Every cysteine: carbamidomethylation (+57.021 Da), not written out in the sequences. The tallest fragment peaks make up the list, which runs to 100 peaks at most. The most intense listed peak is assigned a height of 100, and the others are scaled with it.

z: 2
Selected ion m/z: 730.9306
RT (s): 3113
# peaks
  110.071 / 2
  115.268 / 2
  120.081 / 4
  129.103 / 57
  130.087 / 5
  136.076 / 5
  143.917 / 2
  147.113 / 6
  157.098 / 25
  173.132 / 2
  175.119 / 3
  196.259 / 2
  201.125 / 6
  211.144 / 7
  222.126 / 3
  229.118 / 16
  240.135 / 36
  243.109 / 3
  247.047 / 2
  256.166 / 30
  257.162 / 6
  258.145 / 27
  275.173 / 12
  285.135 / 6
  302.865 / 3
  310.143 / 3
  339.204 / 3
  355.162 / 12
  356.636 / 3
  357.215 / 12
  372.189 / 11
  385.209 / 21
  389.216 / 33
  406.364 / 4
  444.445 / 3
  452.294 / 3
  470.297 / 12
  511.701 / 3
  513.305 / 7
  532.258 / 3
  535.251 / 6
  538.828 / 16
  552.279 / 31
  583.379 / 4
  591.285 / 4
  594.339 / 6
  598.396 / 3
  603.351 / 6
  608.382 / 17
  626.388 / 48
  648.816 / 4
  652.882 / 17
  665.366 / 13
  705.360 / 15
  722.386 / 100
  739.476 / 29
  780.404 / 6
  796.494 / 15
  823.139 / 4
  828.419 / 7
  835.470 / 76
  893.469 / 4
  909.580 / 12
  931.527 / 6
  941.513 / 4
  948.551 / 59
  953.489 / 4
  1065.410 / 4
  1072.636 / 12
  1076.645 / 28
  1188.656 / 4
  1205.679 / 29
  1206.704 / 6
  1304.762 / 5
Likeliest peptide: GVVEKLIGLYNQK
Posterior probability: 99%
Lower-ranked matches: n/a
Mods: none
Elemental formula: C67H113N17O19
Error: +4.6 ppm
Share of listed intensity explained: 81%
Residues whose order the peaks leave open: G1-V2
Marked peaks: 129.103 (a2), 130.087 (y1-NH3), 136.076 (Y immonium), 147.113 (y1), 157.098 (b2), 201.125 (int. VE-CO), 229.118 (int. VE), 243.109 (int. NQ), 256.166 (b3), 257.162 (y2-H2O), 258.145 (y2-NH3), 275.173 (y2), 357.215 (a4), 372.189 (y3-NH3), 385.209 (b4), 389.216 (y3), 470.297 (int. VEKL), 513.305 (b5), 535.251 (y4-NH3), 538.828 (y9++), 552.279 (y4), 594.339 (y10-H2O++), 598.396 (a6), 603.351 (y10++), 608.382 (b6-H2O), 626.388 (b6), 652.882 (y11++), 665.366 (y5), 705.360 (y6-NH3), 722.386 (y6), 739.476 (b7), 796.494 (b8), 835.470 (y7), 909.580 (b9), 931.527 (y8-NH3), 948.551 (y8), 1072.636 (b10), 1076.645 (y9), 1188.656 (y10-NH3), 1304.762 (y11)

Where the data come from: Sample from Homo sapiens. The sample was digested using trypsin. Peptide fragmentation: HCD.